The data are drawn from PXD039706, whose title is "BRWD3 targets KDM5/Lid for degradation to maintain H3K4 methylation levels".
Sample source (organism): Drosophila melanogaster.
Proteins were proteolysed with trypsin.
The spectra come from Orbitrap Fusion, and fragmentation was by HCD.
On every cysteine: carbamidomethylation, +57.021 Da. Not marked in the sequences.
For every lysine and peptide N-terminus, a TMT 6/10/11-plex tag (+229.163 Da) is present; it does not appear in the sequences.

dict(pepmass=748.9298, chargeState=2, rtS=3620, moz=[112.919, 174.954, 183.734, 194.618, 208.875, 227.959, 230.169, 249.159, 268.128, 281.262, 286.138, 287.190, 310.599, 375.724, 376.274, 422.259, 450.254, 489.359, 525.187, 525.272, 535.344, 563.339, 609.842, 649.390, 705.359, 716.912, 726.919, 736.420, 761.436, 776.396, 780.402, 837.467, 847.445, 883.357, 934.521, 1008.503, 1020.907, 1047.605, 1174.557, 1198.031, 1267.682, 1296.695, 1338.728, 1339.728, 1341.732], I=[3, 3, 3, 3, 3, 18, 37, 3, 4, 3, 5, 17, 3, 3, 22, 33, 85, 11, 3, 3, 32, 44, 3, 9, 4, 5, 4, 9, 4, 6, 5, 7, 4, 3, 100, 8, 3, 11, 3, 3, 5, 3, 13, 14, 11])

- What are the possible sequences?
  GYIPTSCLK (confident)

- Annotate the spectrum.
  y1 376.274, y2 489.359, y3 649.390, y4 736.420, y5 837.467, y6 934.521, y7 1047.605, b1 287.190, b2 450.254, b3 563.339, b5 761.436, b7 1008.503, a2 422.259, a3 535.344, int PTS-18 268.128, int PTS 286.138, cleaved tag 230.169

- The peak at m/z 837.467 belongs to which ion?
  It is y5 at m/z 837.467: the last 5 residues (TSCLK), charge 1+.